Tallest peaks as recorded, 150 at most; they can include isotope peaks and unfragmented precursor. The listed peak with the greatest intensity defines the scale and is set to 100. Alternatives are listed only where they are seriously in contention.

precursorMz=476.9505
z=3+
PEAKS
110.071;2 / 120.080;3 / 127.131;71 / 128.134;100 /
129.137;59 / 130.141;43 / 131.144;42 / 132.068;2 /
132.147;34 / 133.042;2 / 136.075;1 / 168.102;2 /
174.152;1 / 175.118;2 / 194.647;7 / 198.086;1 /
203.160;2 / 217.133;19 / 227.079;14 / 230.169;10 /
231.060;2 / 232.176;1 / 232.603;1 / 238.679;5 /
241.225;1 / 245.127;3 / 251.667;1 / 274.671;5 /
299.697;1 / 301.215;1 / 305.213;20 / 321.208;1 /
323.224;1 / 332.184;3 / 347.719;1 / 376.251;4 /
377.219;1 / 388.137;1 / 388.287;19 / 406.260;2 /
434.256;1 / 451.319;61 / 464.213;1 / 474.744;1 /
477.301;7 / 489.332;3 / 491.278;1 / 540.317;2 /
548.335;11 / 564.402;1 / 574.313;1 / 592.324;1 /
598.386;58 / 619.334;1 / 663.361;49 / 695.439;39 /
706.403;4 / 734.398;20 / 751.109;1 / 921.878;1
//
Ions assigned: 120.080 -> imm F, 127.131 -> tag reporter, 128.134 -> tag reporter, 129.137 -> tag reporter, 130.141 -> tag reporter, 131.144 -> tag reporter, 132.147 -> tag reporter, 217.133 -> internal PF-CO, 231.060 -> internal DD, 245.127 -> internal PF, 274.671 -> b2++, 299.697 -> y2++, 305.213 -> whole tag, 332.184 -> b3++, 451.319 -> y1, 548.335 -> b2, 598.386 -> y2, 663.361 -> b3, 695.439 -> y3, 706.403 -> a4, 734.398 -> b4
Plausible peptides: {"K[TMTpro]DDAPFK[TMTpro]": "low", "[TMTpro]-KDDAPFK[TMTpro]": "very low"}
Neutral mass: 1427.830 Da

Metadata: Protein digestion was performed with trypsin. Note that the instrument was Orbitrap Exploris 480. Processing: isotope clusters collapsed and converted to charge 1; other peaks left as measured.